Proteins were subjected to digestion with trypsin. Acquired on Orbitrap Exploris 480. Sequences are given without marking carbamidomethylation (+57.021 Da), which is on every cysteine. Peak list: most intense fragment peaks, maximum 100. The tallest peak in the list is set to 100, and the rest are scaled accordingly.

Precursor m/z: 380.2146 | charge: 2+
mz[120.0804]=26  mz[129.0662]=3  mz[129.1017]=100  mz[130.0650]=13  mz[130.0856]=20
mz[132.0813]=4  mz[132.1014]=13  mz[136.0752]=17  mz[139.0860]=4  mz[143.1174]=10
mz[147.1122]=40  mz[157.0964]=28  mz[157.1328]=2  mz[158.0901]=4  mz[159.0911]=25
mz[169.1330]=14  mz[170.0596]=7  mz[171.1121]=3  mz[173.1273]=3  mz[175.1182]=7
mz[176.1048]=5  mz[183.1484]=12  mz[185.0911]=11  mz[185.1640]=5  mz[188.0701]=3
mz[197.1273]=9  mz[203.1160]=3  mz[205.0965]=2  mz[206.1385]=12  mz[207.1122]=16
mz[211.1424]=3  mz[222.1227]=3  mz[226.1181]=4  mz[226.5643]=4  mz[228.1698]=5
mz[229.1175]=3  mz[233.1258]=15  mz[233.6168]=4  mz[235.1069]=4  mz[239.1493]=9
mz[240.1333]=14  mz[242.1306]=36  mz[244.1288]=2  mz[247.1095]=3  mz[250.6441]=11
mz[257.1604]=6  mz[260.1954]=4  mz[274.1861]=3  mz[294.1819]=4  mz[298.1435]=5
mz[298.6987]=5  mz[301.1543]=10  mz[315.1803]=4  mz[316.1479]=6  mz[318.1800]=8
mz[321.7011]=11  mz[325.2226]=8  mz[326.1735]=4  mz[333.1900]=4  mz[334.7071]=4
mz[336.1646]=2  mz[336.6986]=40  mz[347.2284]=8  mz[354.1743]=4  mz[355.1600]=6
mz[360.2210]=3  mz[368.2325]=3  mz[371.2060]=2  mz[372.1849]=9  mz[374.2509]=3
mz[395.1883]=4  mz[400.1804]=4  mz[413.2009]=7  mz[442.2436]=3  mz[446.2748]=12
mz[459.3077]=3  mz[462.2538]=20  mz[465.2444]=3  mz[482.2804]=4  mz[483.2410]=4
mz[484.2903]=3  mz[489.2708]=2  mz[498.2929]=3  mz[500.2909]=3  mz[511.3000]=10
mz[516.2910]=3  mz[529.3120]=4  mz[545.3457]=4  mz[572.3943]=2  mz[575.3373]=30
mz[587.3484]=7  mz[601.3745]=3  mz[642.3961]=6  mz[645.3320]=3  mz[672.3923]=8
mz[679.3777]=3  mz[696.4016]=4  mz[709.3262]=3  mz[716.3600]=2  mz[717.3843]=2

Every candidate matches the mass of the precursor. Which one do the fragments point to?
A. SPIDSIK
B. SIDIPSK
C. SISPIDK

A (SPIDSIK).

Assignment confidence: confident, 99%
Assignments:
147.11 → y1
260.20 → y2
347.23 → y3
462.25 → y4
575.34 → y5
672.39 → y6
336.70 → y6++
185.09 → b2
413.20 → b4
129.10 → y1-H2O
130.09 → y1-NH3
395.19 → b4-H2O
157.10 → a2
371.21 → p-H2O++
316.15 → int. IDS